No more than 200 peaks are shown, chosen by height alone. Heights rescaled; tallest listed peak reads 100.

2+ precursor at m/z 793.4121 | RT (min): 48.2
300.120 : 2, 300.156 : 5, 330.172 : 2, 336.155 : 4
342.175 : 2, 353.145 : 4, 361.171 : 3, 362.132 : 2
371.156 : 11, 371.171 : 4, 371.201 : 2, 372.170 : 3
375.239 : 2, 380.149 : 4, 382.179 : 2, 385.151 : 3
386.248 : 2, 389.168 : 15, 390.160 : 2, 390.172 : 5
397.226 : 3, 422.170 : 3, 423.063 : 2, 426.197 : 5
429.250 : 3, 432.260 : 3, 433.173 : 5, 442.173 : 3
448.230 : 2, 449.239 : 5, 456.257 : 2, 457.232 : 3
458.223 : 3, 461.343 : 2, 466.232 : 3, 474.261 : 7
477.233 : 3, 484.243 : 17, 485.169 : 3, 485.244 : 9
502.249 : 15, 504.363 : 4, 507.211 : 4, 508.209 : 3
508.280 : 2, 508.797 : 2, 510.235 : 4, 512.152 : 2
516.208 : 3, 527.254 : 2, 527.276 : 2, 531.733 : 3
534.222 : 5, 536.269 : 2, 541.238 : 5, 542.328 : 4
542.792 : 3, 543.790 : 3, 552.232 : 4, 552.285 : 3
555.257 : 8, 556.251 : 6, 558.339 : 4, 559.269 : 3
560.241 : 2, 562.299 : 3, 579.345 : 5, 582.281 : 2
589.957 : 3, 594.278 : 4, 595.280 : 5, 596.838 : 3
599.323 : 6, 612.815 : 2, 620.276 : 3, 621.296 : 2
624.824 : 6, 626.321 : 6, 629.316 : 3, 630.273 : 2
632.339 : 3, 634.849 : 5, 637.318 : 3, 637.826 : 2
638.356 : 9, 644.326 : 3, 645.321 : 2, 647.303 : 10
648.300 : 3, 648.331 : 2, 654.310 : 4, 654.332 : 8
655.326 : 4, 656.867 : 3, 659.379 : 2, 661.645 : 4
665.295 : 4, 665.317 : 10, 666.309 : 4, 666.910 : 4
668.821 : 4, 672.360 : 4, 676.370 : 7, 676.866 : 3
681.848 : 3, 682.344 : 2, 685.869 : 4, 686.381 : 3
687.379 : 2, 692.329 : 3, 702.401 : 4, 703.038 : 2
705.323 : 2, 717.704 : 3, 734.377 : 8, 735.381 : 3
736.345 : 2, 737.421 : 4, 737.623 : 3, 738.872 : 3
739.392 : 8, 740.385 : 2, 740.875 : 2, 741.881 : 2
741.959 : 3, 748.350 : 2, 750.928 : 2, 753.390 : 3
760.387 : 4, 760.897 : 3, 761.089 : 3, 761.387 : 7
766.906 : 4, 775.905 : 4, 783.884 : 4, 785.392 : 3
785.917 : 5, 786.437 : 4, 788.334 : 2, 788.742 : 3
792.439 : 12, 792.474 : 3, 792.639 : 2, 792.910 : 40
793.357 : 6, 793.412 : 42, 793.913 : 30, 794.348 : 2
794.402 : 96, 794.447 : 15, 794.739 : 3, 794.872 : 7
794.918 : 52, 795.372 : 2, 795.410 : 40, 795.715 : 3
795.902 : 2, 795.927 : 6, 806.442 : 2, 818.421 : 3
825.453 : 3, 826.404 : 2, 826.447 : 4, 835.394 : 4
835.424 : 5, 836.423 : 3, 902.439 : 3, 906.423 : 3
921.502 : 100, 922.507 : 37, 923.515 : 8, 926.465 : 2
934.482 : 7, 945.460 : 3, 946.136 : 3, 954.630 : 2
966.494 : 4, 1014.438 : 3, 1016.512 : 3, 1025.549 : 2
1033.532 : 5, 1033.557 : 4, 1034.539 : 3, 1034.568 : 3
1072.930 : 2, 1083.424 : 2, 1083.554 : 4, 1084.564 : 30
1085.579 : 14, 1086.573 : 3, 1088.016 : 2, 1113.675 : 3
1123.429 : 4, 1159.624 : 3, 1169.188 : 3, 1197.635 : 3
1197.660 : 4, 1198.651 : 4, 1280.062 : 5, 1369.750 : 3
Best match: ESTALYPSVYLNTK, 0.90
Modifications: none | Monoisotopic mass: 1584.8035 Da | Matched intensity: 33% | Backbone bonds with an ion: 7 of 13 | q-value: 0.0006 | Order taken from the database: E1-S2, P7-S8, Y10-K14
Peak labels:
921.502,y8
793.412,p^2+
922.507,y8 isotope
793.913,p^2+ isotope
1084.564,y9
484.243,b5-H2O
502.249,b5
389.168,b4
371.156,b4-H2O
647.303,b6-H2O
665.317,b6
638.356,y5
485.244,b5-H2O isotope
923.515,y8 2nd isotope
676.370,y12-H2O^2+
474.261,a5
599.323,y10^2+
449.239,TALY internal
634.849,y11^2+
390.172,b4 isotope
1197.660,y10
737.421,y6
361.171,a4
542.792,y9^2+
676.866,y12-H2O^2+ isotope
637.318,a6
1369.750,y12
300.120,b3-H2O
806.442,y7-H2O

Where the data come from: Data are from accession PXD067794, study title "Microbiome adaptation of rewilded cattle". Species of origin: Bos taurus. Recorded for this sample: material: feces; setting: rewilded free-ranging herd, forest and coastal foraging; extract: microbial cell protein, in-gel tryptic digest. The protease used was trypsin. Source instrument: timsTOF Pro.